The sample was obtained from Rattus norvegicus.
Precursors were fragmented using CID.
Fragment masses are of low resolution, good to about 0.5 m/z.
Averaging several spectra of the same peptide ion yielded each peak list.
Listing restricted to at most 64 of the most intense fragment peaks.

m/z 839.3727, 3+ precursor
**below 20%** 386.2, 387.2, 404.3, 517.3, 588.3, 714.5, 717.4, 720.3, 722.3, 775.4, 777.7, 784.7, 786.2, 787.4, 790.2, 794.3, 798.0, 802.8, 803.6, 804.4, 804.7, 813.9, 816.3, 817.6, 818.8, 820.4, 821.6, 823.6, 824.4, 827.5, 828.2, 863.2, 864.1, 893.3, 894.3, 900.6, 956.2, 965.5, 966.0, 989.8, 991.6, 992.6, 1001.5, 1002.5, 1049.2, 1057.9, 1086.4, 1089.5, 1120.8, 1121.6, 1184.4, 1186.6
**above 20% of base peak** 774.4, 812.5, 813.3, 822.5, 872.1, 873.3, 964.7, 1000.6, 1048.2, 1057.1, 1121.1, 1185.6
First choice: HFDC[+57.0215]AYVYQNESEVGEAIQEK (firm)
Modifications: carbamidomethylation on C4; Elemental formula: C109H158N28O39S; Calculated mass: 2515.0962 Da; Intensity explained: 54%; Protein match: Aldo-keto reductase family 1 member B7 (Akr1b7, Q5RJP0); Protein's organism: Rattus norvegicus
Ion assignments: y_3-H2O (386.2), y_3-NH3 (387.2), y_3 (404.3), y_4 (517.3), y_5 (588.3), b_11++ (714.5), y_6 (717.4), y_7 (774.4), y_7 isotope (775.4), b_6 (794.3), y_14++ (812.5), b_13++ (822.5), b_14++ (872.1), b_7 (893.3), b_7 isotope (894.3), b_15++ (900.6), b_17-H2O++ (991.6), b_17++ (1000.6), y_9 (1002.5), b_18++ (1057.1), y_10 (1089.5), b_19++ (1121.1), b_9 (1184.4), b_20++ (1185.6)